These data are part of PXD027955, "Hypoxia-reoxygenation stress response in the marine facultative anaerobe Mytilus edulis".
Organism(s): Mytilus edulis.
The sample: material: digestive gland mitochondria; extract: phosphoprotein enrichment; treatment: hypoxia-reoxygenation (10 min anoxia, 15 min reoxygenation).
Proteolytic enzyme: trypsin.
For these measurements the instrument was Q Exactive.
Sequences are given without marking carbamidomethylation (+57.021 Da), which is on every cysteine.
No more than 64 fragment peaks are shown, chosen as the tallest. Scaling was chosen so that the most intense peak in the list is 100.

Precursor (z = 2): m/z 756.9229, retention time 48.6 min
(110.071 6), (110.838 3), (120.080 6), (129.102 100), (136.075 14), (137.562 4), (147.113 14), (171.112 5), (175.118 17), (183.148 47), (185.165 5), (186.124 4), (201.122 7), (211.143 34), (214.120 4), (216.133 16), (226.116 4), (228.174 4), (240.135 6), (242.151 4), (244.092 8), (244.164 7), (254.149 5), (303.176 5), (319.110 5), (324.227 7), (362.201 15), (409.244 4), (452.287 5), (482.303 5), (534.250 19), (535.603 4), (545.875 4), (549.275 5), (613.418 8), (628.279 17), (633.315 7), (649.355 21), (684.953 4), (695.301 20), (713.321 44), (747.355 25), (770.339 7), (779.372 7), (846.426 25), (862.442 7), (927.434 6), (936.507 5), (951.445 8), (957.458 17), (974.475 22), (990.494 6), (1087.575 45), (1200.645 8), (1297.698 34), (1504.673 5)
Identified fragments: 147.113 = y1 +K, 362.201 = y3 +SQ, 534.250 = y5 +GD, 633.315 = y6 +V, 747.355 = y7 +N, 846.426 = y8 +V, 974.475 = y9 +Q, 1087.575 = y10 +I, 1200.645 = y11 +I, 1297.698 = y12 +P, 649.355 = y12²⁺, 216.133 = b2 +SK, 129.102 = y1-H2O, 957.458 = y9-NH3, 409.244 = b4-NH3, 324.227 = internal PII, 452.287 = internal PIIQ
Peptide call: SKPIIQVNVGDSQK
Assignment confidence: very strong
PTMs: none | Molecular formula: C65H113N19O22 | Monoisotopic mass: 1511.8308 Da | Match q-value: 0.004 | Neutral mass: 1511.831 Da | Termini: one end was not made by the enzyme | Residues the ladder does not order: S1-K2, G10-D11, S12-Q13